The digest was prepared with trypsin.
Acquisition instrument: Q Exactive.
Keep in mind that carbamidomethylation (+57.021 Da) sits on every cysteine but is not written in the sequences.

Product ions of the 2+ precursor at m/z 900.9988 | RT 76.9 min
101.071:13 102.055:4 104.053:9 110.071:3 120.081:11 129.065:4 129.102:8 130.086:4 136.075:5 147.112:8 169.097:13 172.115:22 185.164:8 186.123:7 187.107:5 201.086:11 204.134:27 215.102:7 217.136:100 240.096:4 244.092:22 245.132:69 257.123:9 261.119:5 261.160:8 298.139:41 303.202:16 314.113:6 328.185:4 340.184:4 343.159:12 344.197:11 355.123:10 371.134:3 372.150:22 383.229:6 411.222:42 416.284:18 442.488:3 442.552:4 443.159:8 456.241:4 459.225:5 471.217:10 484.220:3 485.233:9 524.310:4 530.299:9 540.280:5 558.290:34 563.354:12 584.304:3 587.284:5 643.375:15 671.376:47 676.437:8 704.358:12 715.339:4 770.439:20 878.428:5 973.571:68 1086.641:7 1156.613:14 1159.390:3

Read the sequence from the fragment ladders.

The 2+ precursor ion, m/z 900.9988, has neutral mass 1799.983 Da.

Reading the y ions from the C-terminus, with water plus a proton (19.018) as the start:
y1 147.112: +128.094 = K
y2 204.134: +57.022 = G
y3 303.202: +99.068 = V
y4 416.284: +113.082 = L/I
y5 563.354: +147.070 = F
y6 676.437: +113.083 = L/I
y(n) 973.571: +297.134 = unidentified residues
y(n) 1086.641: +113.070 = L/I
From the last y ion to the whole peptide (MH+): 714.35 = unidentified residues

The b series goes from the N-terminus, and its starting value is a proton (1.007):
b2 245.132: +244.125 = a gap that could be F + P, or L/I + M
b3 344.197: +99.065 = V
b4 459.225: +115.028 = D
b5 587.284: +128.059 = Q
b6 715.339: +128.055 = Q

The steps fix <gap 244.125>VDQQL<gap 297.134>LFLVGK, where a mass stands for residues that they leave open. I and L are not distinguished.

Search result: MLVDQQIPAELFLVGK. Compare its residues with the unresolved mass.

244.125: ML, 244.125 by calculation
297.134: PAE, 297.132 by calculation
Calculated mass 1799.986 Da; observed 1799.983 Da.

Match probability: 99%
Fragment matches: Q immonium (101.071); E immonium (102.055); M immonium (104.053); F immonium (120.081); y1-18 (129.102); y1-17 (130.086); y1 (147.112); int PA (169.097); y2-18 (186.123); y2-17 (187.107); int AE (201.086); y2 (204.134); int VD (215.102); a2 (217.136); int DQ (244.092); b2 (245.132); int QQ (257.123); int LF (261.160); int PAE (298.139); y3 (303.202); int LVD (328.185); int VDQ (343.159); b3 (344.197); int DQQ (372.150); int IPAE (411.222); y4 (416.284); int LVDQ (456.241); b4 (459.225); int VDQQ (471.217); int DQQI (485.233); int PAELF (558.290); y5 (563.354); b5 (587.284); int PAELFL (671.376); y6 (676.437); b6 (715.339); y9 (973.571); y10 (1086.641)